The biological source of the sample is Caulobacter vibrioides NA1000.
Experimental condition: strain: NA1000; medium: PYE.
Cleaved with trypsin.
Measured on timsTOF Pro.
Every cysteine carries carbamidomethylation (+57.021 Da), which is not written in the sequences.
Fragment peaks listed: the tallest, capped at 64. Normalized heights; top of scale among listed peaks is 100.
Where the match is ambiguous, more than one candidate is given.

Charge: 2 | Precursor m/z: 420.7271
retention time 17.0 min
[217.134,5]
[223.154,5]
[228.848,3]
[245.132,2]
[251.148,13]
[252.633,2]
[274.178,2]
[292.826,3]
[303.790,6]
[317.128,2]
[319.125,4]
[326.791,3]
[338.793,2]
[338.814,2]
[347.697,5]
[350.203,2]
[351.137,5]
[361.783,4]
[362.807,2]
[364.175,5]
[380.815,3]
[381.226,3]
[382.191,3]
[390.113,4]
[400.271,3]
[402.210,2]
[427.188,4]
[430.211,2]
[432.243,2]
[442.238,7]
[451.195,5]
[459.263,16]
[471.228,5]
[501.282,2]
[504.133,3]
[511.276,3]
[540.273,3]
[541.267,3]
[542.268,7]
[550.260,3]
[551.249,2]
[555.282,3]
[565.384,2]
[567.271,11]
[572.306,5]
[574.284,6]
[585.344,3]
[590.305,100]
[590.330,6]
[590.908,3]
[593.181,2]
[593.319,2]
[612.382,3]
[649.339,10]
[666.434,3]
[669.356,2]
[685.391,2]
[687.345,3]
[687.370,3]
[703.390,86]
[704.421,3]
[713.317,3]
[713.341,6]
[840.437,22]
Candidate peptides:
  HLMNAVR (fairly high, 90%)
Modifications: none
Precursor mass error: -4.7 ppm
Backbone bonds with an ion: 4 of 6
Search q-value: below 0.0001
Protein match: Polar localization protein TipN (tipN, A0A0H3C899)
Location: 625-631
Organism: Caulobacter vibrioides
Precursor neutral mass: 839.440 Da
Order not shown by the fragments: N4-A5, V6-R7
Peak identities:
590.305 y5
703.390 y6
459.263 y4
251.148 b2
567.271 b5
442.238 y4-NH3
217.134 int LM-CO
223.154 a2
364.175 b3-H2O
382.191 b3
245.132 int LM
317.128 int MNA
430.211 int LMNA